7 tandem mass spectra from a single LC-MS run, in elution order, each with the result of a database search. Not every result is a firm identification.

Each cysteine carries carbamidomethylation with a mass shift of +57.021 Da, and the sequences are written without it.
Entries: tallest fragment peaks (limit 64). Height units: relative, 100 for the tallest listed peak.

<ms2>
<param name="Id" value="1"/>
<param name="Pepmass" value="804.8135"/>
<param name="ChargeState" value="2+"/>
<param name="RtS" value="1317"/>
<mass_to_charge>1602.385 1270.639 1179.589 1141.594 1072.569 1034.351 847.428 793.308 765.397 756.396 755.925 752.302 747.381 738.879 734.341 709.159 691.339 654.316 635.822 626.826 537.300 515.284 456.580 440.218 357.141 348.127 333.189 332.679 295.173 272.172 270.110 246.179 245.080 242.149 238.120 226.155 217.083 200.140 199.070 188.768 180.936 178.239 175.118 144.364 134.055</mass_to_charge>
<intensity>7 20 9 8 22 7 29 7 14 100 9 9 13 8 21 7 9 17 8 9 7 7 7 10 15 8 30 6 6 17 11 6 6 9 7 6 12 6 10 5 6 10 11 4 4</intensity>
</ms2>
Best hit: DTASLSTT[Phospho]PSES[Phospho]PR
Reliability: 0.25
Lower-ranked matches: DTASLST[Phospho]TPSES[Phospho]PR (confidence 0.25); DTASLS[Phospho]TTPSES[Phospho]PR (confidence 0.15); DTAS[Phospho]LSTTPSES[Phospho]PR (confidence 0.10)
These differ only in where the modification sits.
Neutral mass: 1607.612 Da
Peak assignments (first sequence): 175.118 y1, 199.070 b2-H2O, 217.083 b2, 270.110 b3-H2O, 272.172 y2, 357.141 b4-H2O, 654.316 y6-H3PO4, 752.302 y6, 1034.351 y8

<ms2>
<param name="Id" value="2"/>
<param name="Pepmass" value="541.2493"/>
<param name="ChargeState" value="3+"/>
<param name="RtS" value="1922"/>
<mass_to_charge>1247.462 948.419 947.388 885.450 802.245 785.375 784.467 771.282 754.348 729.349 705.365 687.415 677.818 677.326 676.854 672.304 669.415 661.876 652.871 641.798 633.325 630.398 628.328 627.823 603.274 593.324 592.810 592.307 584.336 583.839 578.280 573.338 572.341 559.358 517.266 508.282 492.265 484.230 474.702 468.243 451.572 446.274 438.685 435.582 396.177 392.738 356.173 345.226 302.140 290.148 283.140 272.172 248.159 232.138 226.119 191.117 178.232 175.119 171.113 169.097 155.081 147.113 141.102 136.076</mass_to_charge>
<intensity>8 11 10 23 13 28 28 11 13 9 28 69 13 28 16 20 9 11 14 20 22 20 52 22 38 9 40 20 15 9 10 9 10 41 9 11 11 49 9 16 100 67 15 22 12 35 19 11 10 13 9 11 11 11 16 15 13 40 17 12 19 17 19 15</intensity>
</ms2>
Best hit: GSHS[Phospho]QSSSPGALTLGR
Reliability: 0.30
Lower-ranked matches: GSHSQSSS[Phospho]PGALTLGR (confidence 0.25); GSHSQS[Phospho]SSPGALTLGR (confidence 0.20); GS[Phospho]HSQSSSPGALTLGR (confidence 0.15)
These differ only in where the modification sits.
Source protein: Synapsin-1 (Syn1, O88935) | Neutral mass: 1620.726 Da
Peak assignments (first sequence): 175.119 y1, 226.119 int. PGA, 232.138 y2, 345.226 y3, 392.738 y8^2, 446.274 y4, 559.358 y5, 630.398 y6, 669.415 y7-H2O, 687.415 y7, 784.467 y8

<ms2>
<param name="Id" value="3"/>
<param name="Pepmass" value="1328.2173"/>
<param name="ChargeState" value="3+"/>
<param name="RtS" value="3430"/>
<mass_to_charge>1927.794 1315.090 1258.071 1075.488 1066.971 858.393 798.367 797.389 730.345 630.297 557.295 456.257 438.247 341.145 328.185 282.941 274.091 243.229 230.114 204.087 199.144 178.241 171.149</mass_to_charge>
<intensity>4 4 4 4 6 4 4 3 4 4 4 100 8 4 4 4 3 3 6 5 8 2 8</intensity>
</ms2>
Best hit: VVETQWDVSSAAS[Phospho]PES[Phospho]PEECARPEEPASPEDPPSR
Reliability: 0.15
Lower-ranked matches: VVETQWDVSSAAS[Phospho]PESPEECARPEEPAS[Phospho]PEDPPSR (confidence 0.10); VVETQWDVSSAASPES[Phospho]PEECARPEEPAS[Phospho]PEDPPSR (confidence 0.05); VVETQWDVS[Phospho]SAASPES[Phospho]PEECARPEEPASPEDPPSR (confidence 0.05)
These differ only in where the modification sits.
Neutral mass: 3981.630 Da
Peak assignments (first sequence): 171.149 a2, 199.144 b2, 230.114 int. TQ, 328.185 b3, 438.247 y4-H2O, 456.257 y4, 557.295 b5, 797.389 y7, 858.393 b7, 1066.971 y19-NH3^2, 1075.488 y19^2

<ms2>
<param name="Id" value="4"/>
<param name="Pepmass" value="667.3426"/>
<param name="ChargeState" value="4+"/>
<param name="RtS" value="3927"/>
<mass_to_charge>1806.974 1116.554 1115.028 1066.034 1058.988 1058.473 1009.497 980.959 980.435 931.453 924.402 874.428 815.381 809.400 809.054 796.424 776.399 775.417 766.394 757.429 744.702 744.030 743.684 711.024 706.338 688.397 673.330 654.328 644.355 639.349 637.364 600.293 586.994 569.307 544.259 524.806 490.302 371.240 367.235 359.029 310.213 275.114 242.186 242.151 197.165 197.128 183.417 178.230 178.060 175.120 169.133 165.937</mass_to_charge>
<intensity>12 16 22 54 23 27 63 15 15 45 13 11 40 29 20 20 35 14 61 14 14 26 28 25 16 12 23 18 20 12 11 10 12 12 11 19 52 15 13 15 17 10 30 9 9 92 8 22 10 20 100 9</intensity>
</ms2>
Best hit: LKPVIGVNTDPERS[Phospho]EGHLCLPVR
Reliability: 0.90
Molecular formula: C112H189N34O37PS | Precursor error: +0.1 ppm | Source protein: NAD kinase 2, mitochondrial (Nadk2, Q8C5H8) | Neutral mass: 2665.341 Da
Peak assignments: 175.120 y1, 242.186 b2, 310.213 int. PVI, 367.235 int. PVIG, 371.240 y3, 644.355 y5, 743.684 y19^3, 757.429 y6, 766.394 y13-H3PO4^2, 809.054 y21^3, 815.381 y13^2, 874.428 y15-H3PO4^2, 931.453 y16-H3PO4^2, 980.435 y16^2, 1009.497 y18-H3PO4^2, 1058.473 y18^2, 1066.034 y19-H3PO4^2, 1115.028 y19^2

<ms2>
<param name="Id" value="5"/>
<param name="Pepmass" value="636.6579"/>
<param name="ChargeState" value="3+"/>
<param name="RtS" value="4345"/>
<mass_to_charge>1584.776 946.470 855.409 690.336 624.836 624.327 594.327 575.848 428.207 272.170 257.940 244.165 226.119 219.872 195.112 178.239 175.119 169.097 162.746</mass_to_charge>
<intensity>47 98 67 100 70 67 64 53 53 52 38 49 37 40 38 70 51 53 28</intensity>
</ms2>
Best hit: [Acetyl]-TSESTLPPVVPPLHS[Phospho]PK
Reliability: 0.90
Molecular formula: C83H135N20O29P | Precursor error: +4.0 ppm | Source protein: Cold shock domain-containing protein C2 (Csdc2, Q91YQ3) | Neutral mass: 1906.952 Da
Peak assignments: 244.165 y2, 428.207 y7^2, 624.327 y11^2, 855.409 b8

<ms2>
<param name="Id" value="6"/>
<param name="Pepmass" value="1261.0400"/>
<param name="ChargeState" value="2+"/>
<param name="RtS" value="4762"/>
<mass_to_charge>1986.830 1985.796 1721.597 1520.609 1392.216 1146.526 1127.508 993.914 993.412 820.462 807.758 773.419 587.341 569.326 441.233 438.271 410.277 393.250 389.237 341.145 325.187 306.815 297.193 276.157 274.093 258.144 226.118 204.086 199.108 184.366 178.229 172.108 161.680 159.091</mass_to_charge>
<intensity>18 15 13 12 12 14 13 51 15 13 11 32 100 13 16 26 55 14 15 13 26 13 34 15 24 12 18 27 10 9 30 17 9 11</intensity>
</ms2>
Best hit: LGPGLPQDGS[Phospho]DEEDEEWPTLEK
Reliability: 0.90
Molecular formula: C105H158N25O45P | Precursor error: +2.9 ppm | Source protein: Bystin (Bysl, O54825) | Neutral mass: 2520.065 Da
Peak assignments: 159.091 immonium W, 199.108 int. PT, 226.118 int. PQ, 258.144 y2-H2O, 276.157 y2, 297.193 a4, 325.187 b4, 341.145 int. PQD, 389.237 y3, 410.277 a5, 438.271 b5, 441.233 int. PTLE, 569.326 y5-H2O, 587.341 y5, 773.419 y6, 993.412 y17-H3PO4^2, 1146.526 y9

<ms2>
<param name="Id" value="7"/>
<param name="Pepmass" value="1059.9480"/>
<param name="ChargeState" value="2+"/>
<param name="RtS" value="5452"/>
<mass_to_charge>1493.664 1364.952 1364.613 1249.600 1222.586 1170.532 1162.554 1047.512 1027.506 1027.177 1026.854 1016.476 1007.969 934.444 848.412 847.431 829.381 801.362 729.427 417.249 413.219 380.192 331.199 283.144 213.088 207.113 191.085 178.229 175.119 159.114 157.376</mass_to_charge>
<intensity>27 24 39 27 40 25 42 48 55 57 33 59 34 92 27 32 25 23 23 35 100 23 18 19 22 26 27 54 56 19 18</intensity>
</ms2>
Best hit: [Gln->pyro-Glu]-QLSFS[Phospho]EDSDLSSDDILER
Reliability: 0.50
Lower-ranked matches: [Gln->pyro-Glu]-QLS[Phospho]FSEDSDLSSDDILER (confidence 0.45)
These differ only in where the modification sits.
Source protein: [F-actin]-monooxygenase MICAL3 (Mical3, Q8CJ19) | Neutral mass: 2117.881 Da
Peak assignments (first sequence): 175.119 y1, 207.113 b2-H2O, 417.249 y3, 847.431 y7, 934.444 y8, 1047.512 y9, 1162.554 y10, 1249.600 y11, 1364.613 y12, 1493.664 y13

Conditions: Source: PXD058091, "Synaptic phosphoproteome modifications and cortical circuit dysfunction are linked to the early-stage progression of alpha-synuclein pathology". Sample species: Mus musculus. Cortex homogenized in ammonium bicarbonate with inhibitors, acetone precipitated, reduced/alkylated (iodoethanol), barocycler trypsin digestion, C18 desalting, PolyMAC phosphopeptide enrichment; nanoLC C18 160-min gradient, Orbitrap Fusion Lumos DDA HCD. Conditions of this sample: strain: C57; material: sensorimotor cortex homogenate; treatment: alpha-synuclein preformed fibrils; time: 3 months post-injection; extract: phosphopeptide enrichment (PolyMAC). The protease here was trypsin. Recorded with HCD fragmentation (instrument: Orbitrap Fusion Lumos).